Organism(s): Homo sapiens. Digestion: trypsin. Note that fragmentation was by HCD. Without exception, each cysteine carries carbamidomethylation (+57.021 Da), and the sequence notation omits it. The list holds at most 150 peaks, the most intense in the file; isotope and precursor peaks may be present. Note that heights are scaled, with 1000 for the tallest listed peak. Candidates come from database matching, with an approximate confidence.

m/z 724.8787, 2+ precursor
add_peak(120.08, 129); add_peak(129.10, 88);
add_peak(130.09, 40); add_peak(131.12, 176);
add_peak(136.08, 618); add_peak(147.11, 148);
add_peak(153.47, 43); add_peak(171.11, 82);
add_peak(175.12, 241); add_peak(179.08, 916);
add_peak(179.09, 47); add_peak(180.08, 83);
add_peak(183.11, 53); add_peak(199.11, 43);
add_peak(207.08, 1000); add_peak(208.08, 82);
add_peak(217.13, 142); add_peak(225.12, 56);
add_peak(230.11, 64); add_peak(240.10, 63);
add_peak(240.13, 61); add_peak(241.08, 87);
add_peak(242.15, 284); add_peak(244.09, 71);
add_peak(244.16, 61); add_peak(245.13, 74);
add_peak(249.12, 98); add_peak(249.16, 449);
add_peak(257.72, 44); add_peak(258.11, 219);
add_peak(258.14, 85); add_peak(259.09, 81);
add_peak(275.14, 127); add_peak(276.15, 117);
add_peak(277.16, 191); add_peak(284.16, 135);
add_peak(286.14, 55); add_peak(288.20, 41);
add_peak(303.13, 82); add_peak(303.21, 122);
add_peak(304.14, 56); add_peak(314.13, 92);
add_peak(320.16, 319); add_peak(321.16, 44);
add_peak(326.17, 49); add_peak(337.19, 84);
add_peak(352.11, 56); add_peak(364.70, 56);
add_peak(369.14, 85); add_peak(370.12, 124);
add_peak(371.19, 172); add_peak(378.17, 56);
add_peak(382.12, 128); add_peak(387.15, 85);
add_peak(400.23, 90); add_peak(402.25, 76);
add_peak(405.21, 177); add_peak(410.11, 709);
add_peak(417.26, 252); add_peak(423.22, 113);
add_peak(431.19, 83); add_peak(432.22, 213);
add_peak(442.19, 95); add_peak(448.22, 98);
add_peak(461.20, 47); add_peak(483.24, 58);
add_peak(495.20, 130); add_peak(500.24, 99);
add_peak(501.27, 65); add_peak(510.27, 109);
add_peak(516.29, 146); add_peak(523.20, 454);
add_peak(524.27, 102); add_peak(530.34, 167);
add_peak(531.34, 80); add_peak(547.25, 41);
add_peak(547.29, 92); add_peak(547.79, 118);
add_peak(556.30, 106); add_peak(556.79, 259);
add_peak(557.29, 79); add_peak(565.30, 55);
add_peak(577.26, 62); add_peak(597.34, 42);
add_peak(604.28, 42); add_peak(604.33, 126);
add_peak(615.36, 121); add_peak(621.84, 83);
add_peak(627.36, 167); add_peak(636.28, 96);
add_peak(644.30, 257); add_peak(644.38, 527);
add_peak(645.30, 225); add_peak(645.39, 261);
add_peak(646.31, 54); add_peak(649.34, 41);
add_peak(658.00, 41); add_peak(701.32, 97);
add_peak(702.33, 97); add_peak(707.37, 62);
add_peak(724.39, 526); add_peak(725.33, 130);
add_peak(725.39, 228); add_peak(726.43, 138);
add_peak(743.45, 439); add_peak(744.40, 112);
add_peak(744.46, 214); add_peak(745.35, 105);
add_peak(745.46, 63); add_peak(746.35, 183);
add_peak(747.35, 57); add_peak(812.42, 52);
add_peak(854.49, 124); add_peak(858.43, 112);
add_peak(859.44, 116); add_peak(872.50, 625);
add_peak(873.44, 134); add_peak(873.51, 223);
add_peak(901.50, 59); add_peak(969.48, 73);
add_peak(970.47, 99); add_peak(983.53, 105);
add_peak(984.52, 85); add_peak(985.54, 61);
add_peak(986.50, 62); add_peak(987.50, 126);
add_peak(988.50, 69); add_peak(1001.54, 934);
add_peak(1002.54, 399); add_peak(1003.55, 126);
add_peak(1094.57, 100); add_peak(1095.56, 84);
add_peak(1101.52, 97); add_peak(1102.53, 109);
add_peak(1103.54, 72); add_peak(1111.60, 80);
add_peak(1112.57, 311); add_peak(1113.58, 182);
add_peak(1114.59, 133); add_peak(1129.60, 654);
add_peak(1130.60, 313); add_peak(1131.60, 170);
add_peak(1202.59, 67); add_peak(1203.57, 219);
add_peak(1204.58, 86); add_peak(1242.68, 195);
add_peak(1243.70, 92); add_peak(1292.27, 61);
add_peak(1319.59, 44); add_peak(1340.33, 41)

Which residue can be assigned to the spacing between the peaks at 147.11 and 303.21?
Gap: 156.10 | Match: arginine (R) | Residue mass: 156.10

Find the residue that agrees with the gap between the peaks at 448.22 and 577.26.
The observed gap, 129.04, agrees with the residue mass of glutamate (E), 129.04.

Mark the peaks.
m/z 129.10: y(1)-H2O
m/z 130.09: y(1)-NH3
m/z 136.08: Imm-Y
m/z 147.11: y(1)
m/z 179.08: a(1)
m/z 180.08: a(1) 13C
m/z 207.08: b(1)
m/z 208.08: b(1) 13C
m/z 230.11: int(QE-CO)
m/z 240.10: int(QE-H2O)
m/z 241.08: int(EE-H2O)
m/z 242.15: int(LQ)
m/z 258.11: int(QE)
m/z 259.09: int(EE)
m/z 303.21: y(2)
m/z 320.16: b(2)
m/z 321.16: b(2) 13C
m/z 369.14: int(QEE-H2O)
m/z 371.19: int(LQE)
m/z 387.15: int(QEE)
m/z 400.23: y(3)-NH3
m/z 417.26: y(3)
m/z 431.19: b(3)-NH3
m/z 448.22: b(3)
m/z 500.24: int(LQEE)
m/z 501.27: y(8)²⁺
m/z 530.34: y(4)
m/z 531.34: y(4) 13C
m/z 556.30: y(9)-H2O²⁺
m/z 556.79: y(9)-NH3²⁺
m/z 557.29: y(9)-NH3²⁺ 13C
m/z 565.30: y(9)²⁺
m/z 577.26: b(4)
m/z 621.84: y(10)²⁺
m/z 627.36: y(5)-NH3
m/z 644.38: y(5)
m/z 645.39: y(5) 13C
m/z 743.45: y(6)
m/z 744.46: y(6) 13C
m/z 745.46: y(6) 13C2
m/z 854.49: y(7)-H2O
m/z 872.50: y(7)
m/z 983.53: y(8)-H2O
m/z 1001.54: y(8)
m/z 1002.54: y(8) 13C
m/z 1003.55: y(8) 13C2
m/z 1112.57: y(9)-NH3
m/z 1113.58: y(9)-NH3 13C
m/z 1129.60: y(9)
m/z 1130.60: y(9) 13C
m/z 1242.68: y(10)
m/z 1243.70: y(10) 13C

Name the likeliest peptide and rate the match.
[Carbamyl]-YLQEEVNINRK
Confidence in the match: 0.99

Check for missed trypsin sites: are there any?
n = 1; after R10.

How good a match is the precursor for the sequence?
The mass error is +0.6 ppm, as the calculated m/z is 724.8782.